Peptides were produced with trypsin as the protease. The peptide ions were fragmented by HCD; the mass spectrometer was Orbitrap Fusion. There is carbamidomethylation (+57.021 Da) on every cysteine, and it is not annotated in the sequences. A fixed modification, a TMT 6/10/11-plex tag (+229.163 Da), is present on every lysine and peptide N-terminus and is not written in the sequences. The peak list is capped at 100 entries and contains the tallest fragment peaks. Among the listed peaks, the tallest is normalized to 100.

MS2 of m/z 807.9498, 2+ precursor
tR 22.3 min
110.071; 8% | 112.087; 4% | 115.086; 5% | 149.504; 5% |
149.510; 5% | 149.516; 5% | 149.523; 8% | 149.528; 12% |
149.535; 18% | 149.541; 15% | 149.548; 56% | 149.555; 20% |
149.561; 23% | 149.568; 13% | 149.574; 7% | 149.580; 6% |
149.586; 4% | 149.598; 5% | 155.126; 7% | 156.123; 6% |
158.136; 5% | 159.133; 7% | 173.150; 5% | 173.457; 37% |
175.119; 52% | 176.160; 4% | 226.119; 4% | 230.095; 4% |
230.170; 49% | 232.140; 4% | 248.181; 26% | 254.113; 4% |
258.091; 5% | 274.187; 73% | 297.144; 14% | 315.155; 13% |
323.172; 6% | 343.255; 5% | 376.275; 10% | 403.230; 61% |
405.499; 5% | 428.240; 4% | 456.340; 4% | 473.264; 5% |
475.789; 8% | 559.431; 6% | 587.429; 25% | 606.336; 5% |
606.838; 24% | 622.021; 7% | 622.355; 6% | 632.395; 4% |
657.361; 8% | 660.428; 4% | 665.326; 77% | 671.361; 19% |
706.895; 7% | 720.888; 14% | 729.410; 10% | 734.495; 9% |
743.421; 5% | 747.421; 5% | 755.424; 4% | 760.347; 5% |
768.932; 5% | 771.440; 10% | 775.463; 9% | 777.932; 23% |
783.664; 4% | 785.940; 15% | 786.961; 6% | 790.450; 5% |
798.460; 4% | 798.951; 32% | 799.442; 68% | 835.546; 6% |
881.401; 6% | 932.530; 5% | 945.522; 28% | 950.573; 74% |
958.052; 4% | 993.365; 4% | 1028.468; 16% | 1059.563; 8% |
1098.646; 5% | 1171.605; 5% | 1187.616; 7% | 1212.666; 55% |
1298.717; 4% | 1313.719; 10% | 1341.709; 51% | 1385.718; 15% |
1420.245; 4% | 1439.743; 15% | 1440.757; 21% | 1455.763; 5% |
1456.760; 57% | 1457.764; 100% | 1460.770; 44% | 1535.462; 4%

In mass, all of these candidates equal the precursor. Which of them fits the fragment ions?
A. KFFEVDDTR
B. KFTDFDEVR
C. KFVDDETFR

Selected: B, KFTDFDEVR. How many b and y ions match? 7 for A, 16 for B and 7 for C.

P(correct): 0.99
Peak identities: 175.12 -> y1; 274.19 -> y2; 403.23 -> y3; 665.33 -> y5; 881.40 -> y7; 1028.47 -> y8; 587.43 -> b1; 734.50 -> b2; 835.55 -> b3; 950.57 -> b4; 475.79 -> b4++; 1212.67 -> b6; 606.84 -> b6++; 1341.71 -> b7; 671.36 -> b7++; 720.89 -> b8++; 559.43 -> a1; 1313.72 -> a7; 798.95 -> p-H2O++; 799.44 -> p-NH3++; 112.09 -> immonium R-NH3; 230.17 -> cleaved tag